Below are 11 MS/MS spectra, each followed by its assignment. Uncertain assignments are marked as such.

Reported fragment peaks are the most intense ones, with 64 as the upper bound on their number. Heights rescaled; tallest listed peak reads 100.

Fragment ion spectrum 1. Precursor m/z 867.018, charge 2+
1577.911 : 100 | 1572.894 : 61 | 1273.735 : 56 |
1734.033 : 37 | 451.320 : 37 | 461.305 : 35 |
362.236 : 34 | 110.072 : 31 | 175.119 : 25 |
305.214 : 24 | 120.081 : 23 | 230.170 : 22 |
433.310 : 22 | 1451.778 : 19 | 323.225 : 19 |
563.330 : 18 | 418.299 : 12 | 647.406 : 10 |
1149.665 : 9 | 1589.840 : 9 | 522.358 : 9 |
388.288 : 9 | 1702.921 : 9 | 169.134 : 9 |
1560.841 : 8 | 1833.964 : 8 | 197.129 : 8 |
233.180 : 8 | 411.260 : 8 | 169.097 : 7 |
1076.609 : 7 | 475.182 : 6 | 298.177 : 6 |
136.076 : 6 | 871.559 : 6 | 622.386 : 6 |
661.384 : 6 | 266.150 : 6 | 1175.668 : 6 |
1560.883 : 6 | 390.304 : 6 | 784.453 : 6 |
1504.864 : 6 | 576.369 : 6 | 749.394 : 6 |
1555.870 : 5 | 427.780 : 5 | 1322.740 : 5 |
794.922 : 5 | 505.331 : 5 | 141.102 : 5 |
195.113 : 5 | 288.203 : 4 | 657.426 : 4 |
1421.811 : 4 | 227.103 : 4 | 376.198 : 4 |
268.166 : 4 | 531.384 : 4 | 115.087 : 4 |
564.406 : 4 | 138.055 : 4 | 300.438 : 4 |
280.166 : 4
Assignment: [+304.2071]-GVPVTLIGEAVFAR
Certainty: firm
Assignments: 120.081 [imm F], 175.119 [y(1)], 280.166 [internal PVT-H2O], 298.177 [internal PVT], 305.214 [whole tag], 362.236 [b(1)], 376.198 [y(3)-NH3], 411.260 [internal PVTL], 433.310 [a(2)], 461.305 [b(2)], 563.330 [y(5)], 657.426 [b(4)], 749.394 [y(7)], 871.559 [b(6)], 1076.609 [y(10)], 1175.668 [y(11)]

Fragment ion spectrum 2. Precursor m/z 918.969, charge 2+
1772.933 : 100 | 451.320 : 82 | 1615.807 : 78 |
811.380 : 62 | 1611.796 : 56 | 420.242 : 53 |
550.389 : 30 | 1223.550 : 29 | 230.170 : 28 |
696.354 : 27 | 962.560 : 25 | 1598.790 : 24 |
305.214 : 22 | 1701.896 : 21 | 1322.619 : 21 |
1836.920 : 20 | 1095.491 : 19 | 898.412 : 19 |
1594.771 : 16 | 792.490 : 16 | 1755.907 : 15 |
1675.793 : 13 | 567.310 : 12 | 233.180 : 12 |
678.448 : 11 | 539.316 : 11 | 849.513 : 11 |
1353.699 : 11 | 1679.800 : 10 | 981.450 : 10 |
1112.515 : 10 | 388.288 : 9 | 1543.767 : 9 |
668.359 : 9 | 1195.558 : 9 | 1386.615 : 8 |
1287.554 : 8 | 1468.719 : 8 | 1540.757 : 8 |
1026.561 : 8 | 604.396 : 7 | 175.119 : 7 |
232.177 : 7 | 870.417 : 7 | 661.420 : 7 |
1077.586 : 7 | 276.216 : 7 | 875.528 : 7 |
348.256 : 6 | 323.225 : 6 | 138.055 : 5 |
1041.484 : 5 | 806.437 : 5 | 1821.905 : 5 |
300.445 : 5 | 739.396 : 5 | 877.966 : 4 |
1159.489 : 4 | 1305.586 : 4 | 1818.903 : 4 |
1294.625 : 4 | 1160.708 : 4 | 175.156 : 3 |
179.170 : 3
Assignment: [+304.2071]-DFEN[+0.9840]SM[+15.9949]NQVK[+304.2071]
Certainty: firm
Assignments: 305.214 [whole tag], 420.242 [b(1)], 451.320 [y(1)], 539.316 [a(2)], 550.389 [y(2)], 567.310 [b(2)], 661.420 [y(3)-NH3], 668.359 [a(3)], 678.448 [y(3)], 696.354 [b(3)], 792.490 [y(4)], 811.380 [b(4)], 870.417 [a(5)], 875.528 [y(5)-CH4SO], 898.412 [b(5)], 962.560 [y(6)-CH4SO], 981.450 [b(6)-CH4SO], 1026.561 [y(6)], 1077.586 [y(7)-CH4SO], 1095.491 [b(7)-CH4SO], 1159.489 [b(7)], 1223.550 [b(8)-CH4SO], 1287.554 [b(8)], 1322.619 [b(9)-CH4SO], 1353.699 [y(9)-CH4SO], 1386.615 [b(9)], 1836.920 [precursor]

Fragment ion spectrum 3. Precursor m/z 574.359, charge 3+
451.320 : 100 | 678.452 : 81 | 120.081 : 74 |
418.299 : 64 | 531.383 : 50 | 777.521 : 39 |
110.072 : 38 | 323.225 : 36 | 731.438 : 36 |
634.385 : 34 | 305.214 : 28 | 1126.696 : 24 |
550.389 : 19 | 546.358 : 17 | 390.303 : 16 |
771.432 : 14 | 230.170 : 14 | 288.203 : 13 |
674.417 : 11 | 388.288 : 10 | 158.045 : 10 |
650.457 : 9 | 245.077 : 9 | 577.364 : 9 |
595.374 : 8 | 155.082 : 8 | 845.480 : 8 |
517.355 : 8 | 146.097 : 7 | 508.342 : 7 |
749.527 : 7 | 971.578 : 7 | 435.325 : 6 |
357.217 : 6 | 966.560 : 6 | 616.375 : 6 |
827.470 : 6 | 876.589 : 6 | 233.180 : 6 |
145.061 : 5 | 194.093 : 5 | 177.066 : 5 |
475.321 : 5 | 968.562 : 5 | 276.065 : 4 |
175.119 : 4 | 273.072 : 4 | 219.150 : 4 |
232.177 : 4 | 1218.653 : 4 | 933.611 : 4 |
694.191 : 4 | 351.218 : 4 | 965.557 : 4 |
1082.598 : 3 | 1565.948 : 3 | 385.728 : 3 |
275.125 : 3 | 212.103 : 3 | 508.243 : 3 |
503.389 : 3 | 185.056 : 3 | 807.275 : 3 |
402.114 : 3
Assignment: [+304.2071]-IIFVVGGPGS[-18.0106]GK[+304.2071]
Certainty: tentative
Assignments: 120.081 [imm F], 155.082 [internal GP], 212.103 [internal GGP], 305.214 [whole tag], 357.217 [y(5)-H2O++], 385.728 [y(6)-H2O++], 390.303 [a(1)], 418.299 [b(1)], 451.320 [y(1)], 503.389 [a(2)], 508.342 [y(2)], 531.383 [b(2)], 577.364 [y(3)], 616.375 [y(4)-H2O], 634.385 [y(4)], 650.457 [a(3)], 678.452 [b(3)], 731.438 [y(5)], 749.527 [a(4)], 771.432 [y(6)-NH3], 777.521 [b(4)], 827.470 [y(7)-H2O], 845.480 [y(7)], 876.589 [b(5)], 933.611 [b(6)], 1126.696 [b(9)-H2O]

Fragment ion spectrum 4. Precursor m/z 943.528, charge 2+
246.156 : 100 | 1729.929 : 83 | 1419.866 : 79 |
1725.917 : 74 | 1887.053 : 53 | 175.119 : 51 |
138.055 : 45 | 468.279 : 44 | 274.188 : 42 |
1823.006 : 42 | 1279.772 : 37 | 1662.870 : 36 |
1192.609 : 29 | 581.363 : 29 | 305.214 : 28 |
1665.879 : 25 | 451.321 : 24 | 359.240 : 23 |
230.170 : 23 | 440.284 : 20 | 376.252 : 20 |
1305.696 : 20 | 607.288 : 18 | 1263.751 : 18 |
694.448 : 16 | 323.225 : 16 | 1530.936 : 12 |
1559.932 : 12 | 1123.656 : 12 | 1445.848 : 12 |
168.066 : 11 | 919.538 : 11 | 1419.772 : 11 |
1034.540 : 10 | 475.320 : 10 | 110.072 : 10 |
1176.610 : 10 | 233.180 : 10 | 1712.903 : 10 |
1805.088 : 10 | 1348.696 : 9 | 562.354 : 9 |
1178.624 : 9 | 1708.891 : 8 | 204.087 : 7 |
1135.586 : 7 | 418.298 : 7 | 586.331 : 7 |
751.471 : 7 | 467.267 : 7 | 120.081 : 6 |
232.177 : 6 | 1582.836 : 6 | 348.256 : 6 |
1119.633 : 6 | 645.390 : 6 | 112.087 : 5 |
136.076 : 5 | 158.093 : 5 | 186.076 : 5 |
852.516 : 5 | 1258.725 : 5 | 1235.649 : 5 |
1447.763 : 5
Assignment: [+304.2071]-YLLGTSLARPC[+47.9847]IAR
Certainty: good
Assignments: 112.087 [imm R-NH3], 136.076 [imm Y], 158.093 [y(1)-NH3], 175.119 [y(1)], 246.156 [y(2)], 305.214 [whole tag], 359.240 [y(3)], 440.284 [a(1)], 468.279 [b(1)], 581.363 [b(2)], 607.288 [y(5)], 694.448 [b(3)], 751.471 [b(4)], 852.516 [b(5)], 1034.540 [y(9)], 1135.586 [y(10)], 1192.609 [y(11)], 1279.772 [b(9)], 1305.696 [y(12)]

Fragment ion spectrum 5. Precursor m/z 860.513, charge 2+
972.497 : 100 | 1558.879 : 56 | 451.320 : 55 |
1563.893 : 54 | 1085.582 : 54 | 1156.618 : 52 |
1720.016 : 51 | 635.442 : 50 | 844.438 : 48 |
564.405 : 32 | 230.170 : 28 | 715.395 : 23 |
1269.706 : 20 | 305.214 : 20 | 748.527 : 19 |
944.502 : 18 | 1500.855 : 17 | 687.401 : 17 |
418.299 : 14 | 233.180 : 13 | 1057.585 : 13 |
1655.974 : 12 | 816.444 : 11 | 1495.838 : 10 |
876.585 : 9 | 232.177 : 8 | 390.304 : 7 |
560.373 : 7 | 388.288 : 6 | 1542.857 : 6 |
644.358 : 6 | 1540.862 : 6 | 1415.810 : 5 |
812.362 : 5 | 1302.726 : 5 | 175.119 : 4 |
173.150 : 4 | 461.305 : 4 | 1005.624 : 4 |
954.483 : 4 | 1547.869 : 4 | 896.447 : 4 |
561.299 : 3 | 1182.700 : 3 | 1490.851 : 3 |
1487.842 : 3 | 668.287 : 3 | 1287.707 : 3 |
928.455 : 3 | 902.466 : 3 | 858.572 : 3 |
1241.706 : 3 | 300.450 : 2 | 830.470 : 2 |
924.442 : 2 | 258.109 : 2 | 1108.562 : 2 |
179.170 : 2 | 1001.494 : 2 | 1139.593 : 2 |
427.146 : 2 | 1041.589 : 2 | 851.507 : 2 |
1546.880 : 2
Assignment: [+304.2071]-LD[-18.0106]EAEQLALK[+304.2071]
Certainty: speculative
Runners-up: [+304.2071]-LD[-18.0106]EAEQIALK[+304.2071] - speculative; [+304.2071]-LDE[-18.0106]AEQLALK[+304.2071] - speculative
Assignments under the best match: 258.109 [internal EQ], 305.214 [whole tag], 390.304 [a(1)], 418.299 [b(1)], 427.146 [internal D[-18.0106]EAE], 451.320 [y(1)], 564.405 [y(2)], 635.442 [y(3)], 644.358 [b(3)], 687.401 [a(4)], 715.395 [b(4)], 748.527 [y(4)], 816.444 [a(5)], 844.438 [b(5)], 851.507 [precursor-H2O++], 876.585 [y(5)], 944.502 [a(6)], 954.483 [b(6)-H2O], 972.497 [b(6)], 1005.624 [y(6)], 1057.585 [a(7)], 1085.582 [b(7)], 1139.593 [b(8)-NH3], 1156.618 [b(8)], 1241.706 [a(9)], 1269.706 [b(9)], 1302.726 [y(9)], 1720.016 [precursor]

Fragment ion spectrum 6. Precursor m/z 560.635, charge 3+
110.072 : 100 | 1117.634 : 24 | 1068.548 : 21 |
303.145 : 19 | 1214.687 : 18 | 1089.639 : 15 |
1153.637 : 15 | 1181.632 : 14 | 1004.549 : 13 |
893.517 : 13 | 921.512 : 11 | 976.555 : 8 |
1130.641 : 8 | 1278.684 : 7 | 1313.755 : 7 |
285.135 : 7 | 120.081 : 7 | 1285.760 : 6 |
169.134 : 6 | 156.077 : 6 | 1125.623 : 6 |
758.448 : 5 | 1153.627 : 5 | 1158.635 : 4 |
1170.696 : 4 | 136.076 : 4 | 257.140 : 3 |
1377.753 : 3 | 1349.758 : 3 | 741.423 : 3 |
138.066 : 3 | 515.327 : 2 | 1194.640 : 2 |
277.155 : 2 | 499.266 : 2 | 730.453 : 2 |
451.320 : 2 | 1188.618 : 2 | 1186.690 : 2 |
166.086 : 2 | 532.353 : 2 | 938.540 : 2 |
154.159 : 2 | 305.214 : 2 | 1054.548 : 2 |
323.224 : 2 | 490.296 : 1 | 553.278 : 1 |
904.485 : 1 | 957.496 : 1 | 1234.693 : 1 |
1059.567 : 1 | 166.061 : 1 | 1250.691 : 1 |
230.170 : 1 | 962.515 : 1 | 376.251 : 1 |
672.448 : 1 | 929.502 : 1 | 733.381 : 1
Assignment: [+304.2071]-ARPEYM[+15.9949]LPVHF
Certainty: firm
Assignments: 110.072 [imm H], 120.081 [imm F], 136.076 [imm Y], 166.086 [y(1)], 285.135 [y(2)-H2O], 303.145 [y(2)], 305.214 [whole tag], 376.251 [b(1)], 499.266 [y(4)], 515.327 [b(2)-NH3], 532.353 [b(2)], 730.453 [a(4)], 741.423 [b(4)-NH3], 758.448 [b(4)], 893.517 [a(5)], 904.485 [b(5)-NH3], 921.512 [b(5)], 1004.549 [b(6)-CH4SO], 1068.548 [b(6)], 1117.634 [b(7)-CH4SO], 1153.637 [a(7)], 1181.632 [b(7)], 1214.687 [b(8)-CH4SO], 1250.691 [a(8)], 1278.684 [b(8)], 1313.755 [b(9)-CH4SO], 1349.758 [a(9)], 1377.753 [b(9)]

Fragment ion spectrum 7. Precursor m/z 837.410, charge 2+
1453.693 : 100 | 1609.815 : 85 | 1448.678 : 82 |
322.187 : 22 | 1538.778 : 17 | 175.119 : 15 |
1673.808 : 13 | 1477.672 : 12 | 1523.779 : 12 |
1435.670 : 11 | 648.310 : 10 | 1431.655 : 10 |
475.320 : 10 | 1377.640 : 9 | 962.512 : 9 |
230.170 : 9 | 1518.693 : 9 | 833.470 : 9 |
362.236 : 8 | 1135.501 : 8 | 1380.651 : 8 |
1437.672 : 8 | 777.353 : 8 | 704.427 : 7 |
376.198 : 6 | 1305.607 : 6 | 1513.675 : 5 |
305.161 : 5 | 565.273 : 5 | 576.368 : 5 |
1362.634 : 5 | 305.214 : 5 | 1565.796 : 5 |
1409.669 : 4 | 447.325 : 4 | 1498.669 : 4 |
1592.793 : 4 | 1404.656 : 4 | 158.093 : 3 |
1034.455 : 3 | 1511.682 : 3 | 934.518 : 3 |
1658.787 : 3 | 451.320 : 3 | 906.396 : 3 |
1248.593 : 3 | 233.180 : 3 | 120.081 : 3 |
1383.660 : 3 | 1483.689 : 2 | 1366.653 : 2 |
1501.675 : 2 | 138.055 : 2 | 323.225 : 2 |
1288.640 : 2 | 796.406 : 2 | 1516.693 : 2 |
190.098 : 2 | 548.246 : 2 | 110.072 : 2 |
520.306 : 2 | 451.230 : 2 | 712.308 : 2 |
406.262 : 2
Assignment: [+304.2071]-GITQEQ[+0.9840]M[+15.9949]NEFR
Certainty: firm
Assignments: 120.081 [imm F], 158.093 [y(1)-NH3], 175.119 [y(1)], 305.161 [y(2)-NH3], 305.214 [whole tag], 322.187 [y(2)], 362.236 [b(1)], 447.325 [a(2)], 451.230 [y(3)], 475.320 [b(2)], 548.246 [y(4)-NH3], 565.273 [y(4)], 576.368 [b(3)], 648.310 [y(5)-CH4SO], 704.427 [b(4)], 712.308 [y(5)], 777.353 [y(6)-CH4SO], 833.470 [b(5)], 906.396 [y(7)-CH4SO], 934.518 [a(6)], 962.512 [b(6)], 1034.455 [y(8)-CH4SO], 1135.501 [y(9)-CH4SO], 1248.593 [y(10)-CH4SO], 1288.640 [b(9)-CH4SO], 1673.808 [precursor]

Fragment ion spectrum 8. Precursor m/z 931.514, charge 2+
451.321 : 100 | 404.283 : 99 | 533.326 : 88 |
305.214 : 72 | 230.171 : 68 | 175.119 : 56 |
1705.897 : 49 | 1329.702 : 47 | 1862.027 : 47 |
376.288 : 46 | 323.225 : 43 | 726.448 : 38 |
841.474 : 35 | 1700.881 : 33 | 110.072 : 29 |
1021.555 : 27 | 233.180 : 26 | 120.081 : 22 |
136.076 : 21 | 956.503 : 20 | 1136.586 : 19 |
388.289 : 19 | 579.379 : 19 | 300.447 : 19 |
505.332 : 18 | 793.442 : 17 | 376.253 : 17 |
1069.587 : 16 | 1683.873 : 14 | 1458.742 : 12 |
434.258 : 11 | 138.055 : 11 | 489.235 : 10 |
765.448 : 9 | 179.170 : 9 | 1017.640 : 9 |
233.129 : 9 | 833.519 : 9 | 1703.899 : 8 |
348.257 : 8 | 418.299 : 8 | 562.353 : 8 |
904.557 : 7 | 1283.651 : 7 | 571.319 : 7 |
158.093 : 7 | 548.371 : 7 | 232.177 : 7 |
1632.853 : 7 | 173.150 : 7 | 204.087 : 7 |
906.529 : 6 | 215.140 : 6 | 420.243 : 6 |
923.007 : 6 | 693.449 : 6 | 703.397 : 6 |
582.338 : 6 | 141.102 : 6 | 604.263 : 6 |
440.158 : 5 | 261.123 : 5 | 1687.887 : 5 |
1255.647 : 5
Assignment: [+304.2071]-VQ[+0.9840]PYLDDFQK[+304.2071]
Certainty: firm
Assignments: 120.081 [imm F], 136.076 [imm Y], 233.129 [internal PY-CO], 261.123 [internal PY], 305.214 [whole tag], 376.288 [a(1)], 404.283 [b(1)], 451.321 [y(1)], 489.235 [internal PYLD], 505.332 [a(2)], 533.326 [b(2)], 562.353 [y(2)-NH3], 579.379 [y(2)], 604.263 [internal PYLDD], 726.448 [y(3)], 765.448 [a(4)], 793.442 [b(4)], 841.474 [y(4)], 906.529 [b(5)], 923.007 [precursor-NH3++], 956.503 [y(5)], 1021.555 [b(6)], 1069.587 [y(6)], 1136.586 [b(7)], 1255.647 [a(8)], 1283.651 [b(8)], 1329.702 [y(8)], 1458.742 [y(9)], 1862.027 [precursor]

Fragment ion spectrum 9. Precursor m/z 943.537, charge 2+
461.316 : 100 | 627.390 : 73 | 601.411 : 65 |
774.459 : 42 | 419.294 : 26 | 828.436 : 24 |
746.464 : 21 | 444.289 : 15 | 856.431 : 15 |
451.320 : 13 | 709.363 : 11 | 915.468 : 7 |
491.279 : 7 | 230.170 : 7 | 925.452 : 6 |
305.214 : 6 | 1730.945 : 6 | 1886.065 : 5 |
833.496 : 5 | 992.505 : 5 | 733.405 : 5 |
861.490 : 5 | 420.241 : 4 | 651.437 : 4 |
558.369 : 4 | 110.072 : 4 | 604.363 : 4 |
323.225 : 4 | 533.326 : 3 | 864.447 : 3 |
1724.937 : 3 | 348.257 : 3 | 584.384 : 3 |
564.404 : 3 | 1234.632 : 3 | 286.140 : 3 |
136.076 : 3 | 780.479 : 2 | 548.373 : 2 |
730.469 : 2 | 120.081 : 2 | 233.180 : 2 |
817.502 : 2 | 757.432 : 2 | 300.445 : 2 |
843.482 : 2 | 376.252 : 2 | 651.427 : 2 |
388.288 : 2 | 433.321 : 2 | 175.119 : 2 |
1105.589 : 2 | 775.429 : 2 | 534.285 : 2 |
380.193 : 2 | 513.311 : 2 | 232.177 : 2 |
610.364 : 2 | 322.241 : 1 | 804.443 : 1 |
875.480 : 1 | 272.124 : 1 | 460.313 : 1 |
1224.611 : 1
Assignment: [+304.2071]-ADLEMQIESLK[+304.2071] at M+1
Certainty: good
Assignments: 305.214 [whole tag], 348.257 [a(1)], 376.252 [b(1)], 451.320 [y(1)], 491.279 [b(2)], 564.404 [y(2)], 604.363 [b(3)], 651.437 [y(3)], 733.405 [b(4)], 780.479 [y(4)], 864.447 [b(5)], 992.505 [b(6)], 1105.589 [b(7)], 1234.632 [b(8)]

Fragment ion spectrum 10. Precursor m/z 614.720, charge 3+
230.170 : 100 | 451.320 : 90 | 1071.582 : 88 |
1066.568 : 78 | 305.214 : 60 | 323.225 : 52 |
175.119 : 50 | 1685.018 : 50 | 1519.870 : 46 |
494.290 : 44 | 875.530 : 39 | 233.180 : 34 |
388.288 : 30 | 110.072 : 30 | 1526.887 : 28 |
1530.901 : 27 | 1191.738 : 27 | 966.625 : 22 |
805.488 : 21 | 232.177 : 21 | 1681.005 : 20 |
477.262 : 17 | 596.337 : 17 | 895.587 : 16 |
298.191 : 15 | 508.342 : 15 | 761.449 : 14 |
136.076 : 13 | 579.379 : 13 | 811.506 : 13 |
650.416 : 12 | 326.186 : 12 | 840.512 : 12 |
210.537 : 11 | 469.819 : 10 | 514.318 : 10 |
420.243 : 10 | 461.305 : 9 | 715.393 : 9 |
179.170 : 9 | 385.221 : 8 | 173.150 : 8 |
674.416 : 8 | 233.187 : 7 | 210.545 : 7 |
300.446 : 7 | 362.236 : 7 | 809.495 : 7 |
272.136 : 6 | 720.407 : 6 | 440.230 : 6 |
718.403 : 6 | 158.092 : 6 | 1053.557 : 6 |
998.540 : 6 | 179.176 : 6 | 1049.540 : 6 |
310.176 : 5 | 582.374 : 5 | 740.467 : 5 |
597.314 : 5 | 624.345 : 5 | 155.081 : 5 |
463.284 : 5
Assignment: [+304.2071]-GTK[+304.2071]APQAAGK[+304.2071] at M+1
Certainty: firm
Assignments: 305.214 [whole tag], 362.236 [b(1)], 451.320 [y(1)], 463.284 [b(2)], 508.342 [y(2)], 579.379 [y(3)], 650.416 [y(4)], 740.467 [y(9)++], 761.449 [y(5)-NH3], 875.530 [y(6)], 895.587 [b(3)], 966.625 [b(4)], 1191.738 [b(6)]

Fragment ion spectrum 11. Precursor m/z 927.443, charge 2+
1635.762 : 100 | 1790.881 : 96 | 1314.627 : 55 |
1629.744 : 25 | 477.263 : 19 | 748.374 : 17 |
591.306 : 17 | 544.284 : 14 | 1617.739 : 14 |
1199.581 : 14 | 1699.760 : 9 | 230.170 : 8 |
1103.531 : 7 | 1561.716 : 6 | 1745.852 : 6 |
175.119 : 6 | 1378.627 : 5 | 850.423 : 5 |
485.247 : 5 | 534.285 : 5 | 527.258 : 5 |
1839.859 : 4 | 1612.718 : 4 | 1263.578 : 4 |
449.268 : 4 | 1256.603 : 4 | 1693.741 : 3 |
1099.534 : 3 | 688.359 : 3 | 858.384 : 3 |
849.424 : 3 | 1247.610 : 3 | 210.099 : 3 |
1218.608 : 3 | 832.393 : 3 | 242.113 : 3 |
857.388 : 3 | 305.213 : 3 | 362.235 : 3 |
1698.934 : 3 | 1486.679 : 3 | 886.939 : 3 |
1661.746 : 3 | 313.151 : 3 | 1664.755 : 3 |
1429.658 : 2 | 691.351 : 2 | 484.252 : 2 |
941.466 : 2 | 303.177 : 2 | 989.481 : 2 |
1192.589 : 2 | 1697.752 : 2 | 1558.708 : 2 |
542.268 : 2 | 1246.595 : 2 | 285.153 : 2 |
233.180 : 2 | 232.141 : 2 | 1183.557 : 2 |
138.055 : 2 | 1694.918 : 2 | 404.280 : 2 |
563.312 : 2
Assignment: [+304.2071]-GDGGPP[+15.9949]GM[+15.9949]TGFP[+15.9949]GAAGR
Certainty: fair
Assignments: 175.119 [y(1)], 232.141 [y(2)], 242.113 [internal P[+15.9949]GA], 303.177 [y(3)], 305.213 [whole tag], 313.151 [internal P[+15.9949]GAA], 362.235 [b(1)], 449.268 [a(2)], 477.263 [b(2)], 527.258 [y(6)-NH3], 534.285 [b(3)], 544.284 [y(6)], 563.312 [a(4)], 591.306 [b(4)], 688.359 [b(5)], 691.351 [y(7)], 748.374 [y(8)], 832.393 [y(9)-NH3], 849.424 [y(9)], 941.466 [b(8)-CH4SO], 989.481 [y(11)-CH4SO], 1099.534 [b(10)-CH4SO], 1199.581 [y(13)-CH4SO], 1246.595 [b(11)-CH4SO], 1256.603 [y(14)-CH4SO], 1263.578 [y(13)], 1661.746 [b(16)-H2O]

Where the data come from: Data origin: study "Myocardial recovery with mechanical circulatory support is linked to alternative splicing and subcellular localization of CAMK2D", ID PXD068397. This sample is of Homo sapiens origin. Heart tissue reduced/alkylated (TCEP, chloroacetamide), SP3 Lys-C/trypsin digestion, TiO2 then Fe-NTA phosphopeptide enrichment, TMTpro labelling, high-pH reversed-phase fractionation into 12 fractions, nanoLC C18 on Q Exactive HF-X, DDA top15 HCD. Proteins were subjected to digestion with trypsin. Measured on Q Exactive HF-X. Processing: isotope clusters collapsed and converted to charge 1; other peaks left as measured.